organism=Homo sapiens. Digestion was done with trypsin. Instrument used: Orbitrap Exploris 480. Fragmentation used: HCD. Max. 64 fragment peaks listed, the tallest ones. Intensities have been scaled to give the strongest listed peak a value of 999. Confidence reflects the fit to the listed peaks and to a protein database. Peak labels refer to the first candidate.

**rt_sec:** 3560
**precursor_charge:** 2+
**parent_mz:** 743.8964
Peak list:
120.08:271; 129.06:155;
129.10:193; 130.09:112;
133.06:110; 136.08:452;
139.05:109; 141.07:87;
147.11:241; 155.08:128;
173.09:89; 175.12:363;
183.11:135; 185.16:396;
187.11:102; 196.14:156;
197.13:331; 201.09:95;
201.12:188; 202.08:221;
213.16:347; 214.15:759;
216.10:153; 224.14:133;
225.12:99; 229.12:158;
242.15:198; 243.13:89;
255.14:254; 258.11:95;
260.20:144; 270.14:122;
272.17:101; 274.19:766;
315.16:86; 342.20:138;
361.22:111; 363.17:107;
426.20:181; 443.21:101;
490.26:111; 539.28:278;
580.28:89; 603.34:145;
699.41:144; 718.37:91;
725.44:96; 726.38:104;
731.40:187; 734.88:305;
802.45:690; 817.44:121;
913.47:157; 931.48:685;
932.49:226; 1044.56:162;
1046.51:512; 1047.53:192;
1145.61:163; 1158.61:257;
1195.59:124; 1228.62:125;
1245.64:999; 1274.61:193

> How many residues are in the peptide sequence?
Its length is 13 residues.

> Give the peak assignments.
y(1) = 175.12; y(2) = 274.19; y(4) = 490.26; y(5) = 603.34; y(6) = 731.40; y(7) = 802.45; y(8) = 931.48; y(9) = 1044.56; y(10) = 1158.61; y(11) = 1245.64; b(2) = 242.15; y(8)-H2O = 913.47; y(11)-NH3 = 1228.62; b(2)-H2O = 224.14; b(2)-NH3 = 225.12; b(4)-NH3 = 426.20; b(5)-NH3 = 539.28; b(11)-H2O = 1195.59; a(2) = 214.15; parent-H2O 2+ = 734.88; internal-EA-CO = 173.09; internal-IS-H2O = 183.11; internal-EA = 201.09; internal-IS = 201.12; internal-SN = 202.08; internal-LE = 243.13; internal-ISN = 315.16

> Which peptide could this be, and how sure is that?
QISNLEAQITDVR
Reliability: confident

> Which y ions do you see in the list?
y1, y2, y4, y5, y6, y7, y8, y9, y10 and y11.

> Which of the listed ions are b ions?
b2.

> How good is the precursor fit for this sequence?
Expected m/z 743.8966; deviation -0.3 ppm.

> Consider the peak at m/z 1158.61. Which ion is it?
For m/z 1158.61, the assignment is y(10): the last 10 residues (NLEAQITDVR), charge 1+.